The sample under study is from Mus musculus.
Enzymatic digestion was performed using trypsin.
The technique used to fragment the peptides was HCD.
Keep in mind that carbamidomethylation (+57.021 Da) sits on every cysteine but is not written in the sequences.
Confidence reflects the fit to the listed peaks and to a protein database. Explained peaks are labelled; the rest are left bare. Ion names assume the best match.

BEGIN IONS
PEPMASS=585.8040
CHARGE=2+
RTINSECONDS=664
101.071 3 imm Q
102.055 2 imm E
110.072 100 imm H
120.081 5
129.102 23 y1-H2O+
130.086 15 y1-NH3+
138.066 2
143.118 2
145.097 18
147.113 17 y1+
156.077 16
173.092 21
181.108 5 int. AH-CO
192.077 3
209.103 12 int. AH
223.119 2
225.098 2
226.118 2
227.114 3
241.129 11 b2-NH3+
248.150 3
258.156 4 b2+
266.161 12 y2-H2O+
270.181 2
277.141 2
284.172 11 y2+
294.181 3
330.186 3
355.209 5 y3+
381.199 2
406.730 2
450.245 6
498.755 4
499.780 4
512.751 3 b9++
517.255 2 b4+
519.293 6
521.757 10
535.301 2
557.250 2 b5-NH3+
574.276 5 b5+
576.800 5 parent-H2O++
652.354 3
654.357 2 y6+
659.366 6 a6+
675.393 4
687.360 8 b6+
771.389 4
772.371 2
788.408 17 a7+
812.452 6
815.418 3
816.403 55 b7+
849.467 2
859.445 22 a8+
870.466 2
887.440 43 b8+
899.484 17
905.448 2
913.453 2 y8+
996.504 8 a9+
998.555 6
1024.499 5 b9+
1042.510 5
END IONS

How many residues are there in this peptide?
It has 10 residues.

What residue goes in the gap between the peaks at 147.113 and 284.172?
Observed 137.059, residue mass 137.059, matched to histidine (H).

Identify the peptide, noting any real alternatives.
TRMQGLEAHK - 99%